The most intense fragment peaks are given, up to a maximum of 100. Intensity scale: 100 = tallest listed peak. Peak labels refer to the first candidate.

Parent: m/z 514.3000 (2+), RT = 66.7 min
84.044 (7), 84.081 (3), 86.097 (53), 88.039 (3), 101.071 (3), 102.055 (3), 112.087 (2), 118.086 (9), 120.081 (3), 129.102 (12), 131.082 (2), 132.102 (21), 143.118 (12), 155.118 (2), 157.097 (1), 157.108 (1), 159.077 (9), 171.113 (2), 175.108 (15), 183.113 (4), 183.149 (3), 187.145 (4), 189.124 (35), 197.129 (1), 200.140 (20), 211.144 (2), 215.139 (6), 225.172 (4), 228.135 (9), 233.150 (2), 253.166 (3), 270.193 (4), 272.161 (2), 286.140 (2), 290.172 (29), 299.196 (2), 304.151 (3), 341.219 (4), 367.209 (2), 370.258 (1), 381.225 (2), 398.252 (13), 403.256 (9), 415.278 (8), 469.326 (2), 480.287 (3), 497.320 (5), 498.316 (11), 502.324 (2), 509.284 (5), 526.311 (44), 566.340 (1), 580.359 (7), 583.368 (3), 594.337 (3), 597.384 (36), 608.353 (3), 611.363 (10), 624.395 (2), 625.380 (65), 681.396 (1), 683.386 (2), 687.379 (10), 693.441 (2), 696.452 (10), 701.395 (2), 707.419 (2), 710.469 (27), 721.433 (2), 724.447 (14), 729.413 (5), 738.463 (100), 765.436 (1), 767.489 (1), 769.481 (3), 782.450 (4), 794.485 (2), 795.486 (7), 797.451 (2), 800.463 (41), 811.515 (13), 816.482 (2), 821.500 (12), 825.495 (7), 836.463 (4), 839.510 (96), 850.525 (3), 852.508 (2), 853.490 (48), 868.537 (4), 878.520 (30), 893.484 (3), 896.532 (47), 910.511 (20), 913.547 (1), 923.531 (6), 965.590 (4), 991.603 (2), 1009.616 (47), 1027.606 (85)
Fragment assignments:
118.086	y1
175.108	y2
304.151	y3
687.379	y6
800.463	y7
913.547	y8
228.135	b2
341.219	b3
497.320	b4
611.363	b5
724.447	b6
853.490	b7
910.511	b8
157.097	y2-H2O
286.140	y3-H2O
782.450	y7-H2O
594.337	b5-NH3
707.419	b6-NH3
836.463	b7-NH3
893.484	b8-NH3
200.140	a2
469.326	a4
583.368	a5
696.452	a6
825.495	a7
84.044	immonium E-H2O
86.097	immonium L/I
102.055	immonium E
112.087	immonium R-NH3
Suggested sequence: NLLRNIEGV
Confidence in the match: 99%
Could also be: nothing close
Modified residues: none; Elemental formula: C44H78N14O14; Calculated mass: 1026.5822 Da; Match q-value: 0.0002; Taxon: Homo sapiens; Observed mass: 1026.585 Da; Stretches of unproven order: none
Apparently also in the isolation window: RLQQVLTGL, 2+, precursor 514.32. Ions: y1 132.102, y2 189.124, b2 270.193, y3 290.172, b3 398.252, y4 403.256, y5 502.324, b4 526.311, b5 625.380, b6 738.463, b7 839.510, b8 896.532

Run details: Origin (species): Homo sapiens. A protease was not used on the sample before the peptides were measured. Data were collected on Orbitrap Fusion.